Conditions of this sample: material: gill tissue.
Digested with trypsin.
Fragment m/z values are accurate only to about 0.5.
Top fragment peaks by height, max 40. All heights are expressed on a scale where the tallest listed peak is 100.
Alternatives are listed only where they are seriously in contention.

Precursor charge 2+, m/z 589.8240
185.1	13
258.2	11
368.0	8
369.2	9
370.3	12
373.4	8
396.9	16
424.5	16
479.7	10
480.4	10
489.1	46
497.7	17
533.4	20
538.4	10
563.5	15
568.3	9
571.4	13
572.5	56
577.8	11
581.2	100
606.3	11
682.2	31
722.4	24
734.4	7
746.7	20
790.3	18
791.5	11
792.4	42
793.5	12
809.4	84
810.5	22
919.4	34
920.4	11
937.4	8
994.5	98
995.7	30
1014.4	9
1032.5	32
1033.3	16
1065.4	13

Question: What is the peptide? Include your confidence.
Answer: {"LAGQSEGYLLK": "99%"}

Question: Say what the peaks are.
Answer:
ion	m/z
b2	185.1
y3	373.4
y9^2	497.7
y10^2	533.4
precursor-H2O^2	581.2
y6	722.4
y7-NH3	792.4
y7-NH3 M+1	793.5
y7	809.4
y7 M+1	810.5
b9	919.4
y8	937.4
y9	994.5
y9 M+1	995.7
b10-H2O	1014.4
b10	1032.5
b10 M+1	1033.3
y10	1065.4

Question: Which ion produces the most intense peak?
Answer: m/z 581.2 corresponds to precursor-H2O^2, i.e. the whole peptide after loss of water.

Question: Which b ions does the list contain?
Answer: b2, b9 and b10.